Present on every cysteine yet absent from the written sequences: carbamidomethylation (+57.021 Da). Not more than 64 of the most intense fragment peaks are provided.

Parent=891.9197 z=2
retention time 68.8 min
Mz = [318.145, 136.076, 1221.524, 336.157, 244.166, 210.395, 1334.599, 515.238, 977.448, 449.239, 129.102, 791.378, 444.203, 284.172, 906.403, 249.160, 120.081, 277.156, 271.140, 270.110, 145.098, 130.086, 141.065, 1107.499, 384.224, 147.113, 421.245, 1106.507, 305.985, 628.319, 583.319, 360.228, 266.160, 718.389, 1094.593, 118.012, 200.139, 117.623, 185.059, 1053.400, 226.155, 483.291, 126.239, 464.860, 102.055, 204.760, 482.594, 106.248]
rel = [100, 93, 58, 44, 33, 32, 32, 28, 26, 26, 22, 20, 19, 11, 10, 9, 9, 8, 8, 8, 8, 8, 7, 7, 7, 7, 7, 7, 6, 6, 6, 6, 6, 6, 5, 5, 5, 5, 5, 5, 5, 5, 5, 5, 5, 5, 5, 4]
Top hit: ATYLIDEADYIACHK
Confidence: 99%
Alternative assignments: none in contention
Modified residues: only the fixed ones
Molecular formula: C79H119N19O26S
Calculated monoisotopic mass: 1781.8294 Da
Precursor mass error: -2.6 ppm
Share of listed intensity explained: 74%
Organism: Clostridioides difficile
Measured neutral mass: 1781.825 Da
Order taken from the database: A1-Y3
Peak labels: y_1 at 147.113, y_2 at 284.172, y_3 at 444.203, y_4 at 515.238, y_5 at 628.319, y_6 at 791.378, y_7 at 906.403, y_8 at 977.448, y_9 at 1106.507, y_10 at 1221.524, y_11 at 1334.599, b_3 at 336.157, b_4 at 449.239, y_1-H2O at 129.102, y_1-NH3 at 130.086, y_2-H2O at 266.160, b_3-H2O at 318.145, a_2 at 145.098, a_4 at 421.245, int. YL-CO at 249.160, int. YL at 277.156, immonium E at 102.055, immonium Y at 136.076

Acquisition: Source organism: Clostridioides difficile 630. The sample: strain: 630; material: spores; extract: total spore proteins, urea 8 M. Digestion enzyme: trypsin. Setup: Q Exactive HF, HCD.